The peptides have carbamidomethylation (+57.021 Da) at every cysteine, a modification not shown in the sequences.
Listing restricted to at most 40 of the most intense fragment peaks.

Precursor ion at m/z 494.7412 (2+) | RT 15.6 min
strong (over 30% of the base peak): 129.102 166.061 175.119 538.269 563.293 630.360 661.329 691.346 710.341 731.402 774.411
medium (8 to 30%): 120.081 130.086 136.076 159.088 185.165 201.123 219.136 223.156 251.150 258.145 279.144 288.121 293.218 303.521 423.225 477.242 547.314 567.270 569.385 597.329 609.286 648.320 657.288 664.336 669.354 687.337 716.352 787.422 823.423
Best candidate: (+27.99)-HITGEFEK, probability 85%
PTMs: formylation on the N-terminus | Molecular formula: C44H65N11O15 | Explained intensity: 29% | Species: Chlamydomonas reinhardtii | Residues the ladder does not order: G4-E5, F6-K8
Marked peaks: 423.225 (y3), 609.286 (y5), 710.341 (y6), 823.423 (y7), 166.061 (b1), 279.144 (b2), 129.102 (y1-H2O), 130.086 (y1-NH3), 258.145 (y2-H2O), 251.150 (a2), 288.121 (int TGE), 120.081 (Imm-F)

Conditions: The analysed material came from Chlamydomonas reinhardtii. Conditions of this sample: material: cells, membrane-enriched pellet; treatment: UV-B; time: 16 h; medium: High Salt Medium. Digestion was done with trypsin. Spectrometer: Q Exactive HF.